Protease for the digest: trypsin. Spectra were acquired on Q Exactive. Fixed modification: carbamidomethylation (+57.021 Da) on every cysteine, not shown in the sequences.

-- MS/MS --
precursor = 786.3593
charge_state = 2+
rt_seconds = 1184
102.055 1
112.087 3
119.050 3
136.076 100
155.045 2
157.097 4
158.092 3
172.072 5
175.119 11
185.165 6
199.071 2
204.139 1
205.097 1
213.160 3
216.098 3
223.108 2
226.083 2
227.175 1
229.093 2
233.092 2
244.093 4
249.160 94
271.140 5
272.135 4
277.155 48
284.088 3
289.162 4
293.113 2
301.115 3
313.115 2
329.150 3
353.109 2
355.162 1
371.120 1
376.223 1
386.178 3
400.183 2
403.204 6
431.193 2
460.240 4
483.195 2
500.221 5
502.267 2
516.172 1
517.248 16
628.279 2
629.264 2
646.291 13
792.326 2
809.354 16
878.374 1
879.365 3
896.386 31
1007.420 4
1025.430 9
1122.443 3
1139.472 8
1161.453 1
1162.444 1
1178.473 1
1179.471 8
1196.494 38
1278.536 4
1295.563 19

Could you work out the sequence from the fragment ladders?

Since the precursor at m/z 786.3593 has charge 2+, its neutral mass is 1570.704 Da.

y series from the C-terminal end, starting value H2O + H+ (19.018):
y1 175.119: +156.101 = R
y2 289.162: +114.043 = N
y3 403.204: +114.042 = N
y4 517.248: +114.044 = N
y5 646.291: +129.043 = E
y6 809.354: +163.063 = Y
y7 896.386: +87.032 = S
y8 1025.430: +129.044 = E
y9 1139.472: +114.042 = N
y10 1196.494: +57.022 = G
y11 1295.563: +99.069 = V
From: last y ion; to: whole peptide (MH+); difference: 276.15 = a gap consistent with L/I + Y

b ladder, read from the N-terminal end, beginning with a proton (1.007):
b2 277.155: +276.148 = a gap consistent with L/I + Y
b3 376.223: +99.068 = V

These steps get as far as {276.148}VGNESYENNNR, leaving the gaps open.

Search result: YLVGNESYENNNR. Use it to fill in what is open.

276.148: YL, 276.147 by calculation
Whole peptide: calculated 1570.701 Da, measured 1570.704.

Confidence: 99%
Labelled peaks: immonium E = 102.055; immonium R-NH3 = 112.087; immonium Y = 136.076; internal-VG = 157.097; y1-NH3 = 158.092; internal-GN = 172.072; y1 = 175.119; internal-LV-CO = 185.165; internal-LV = 213.160; internal-NE-CO = 216.098; internal-NE-H2O = 226.083; internal-NN = 229.093; internal-NE = 244.093; a2 = 249.160; internal-VGN = 271.140; y2-NH3 = 272.135; b2 = 277.155; y2 = 289.162; internal-YE = 293.113; internal-GNE = 301.115; b3 = 376.223; y3-NH3 = 386.178; internal-VGNE = 400.183; y3 = 403.204; y4-NH3 = 500.221; y4 = 517.248; y5-H2O = 628.279; y5-NH3 = 629.264; y5 = 646.291; y6-NH3 = 792.326; y6 = 809.354; y7-H2O = 878.374; y7-NH3 = 879.365; y7 = 896.386; y8-H2O = 1007.420; y8 = 1025.430; y9-NH3 = 1122.443; y9 = 1139.472; y10-H2O = 1178.473; y10-NH3 = 1179.471; y10 = 1196.494; y11-NH3 = 1278.536; y11 = 1295.563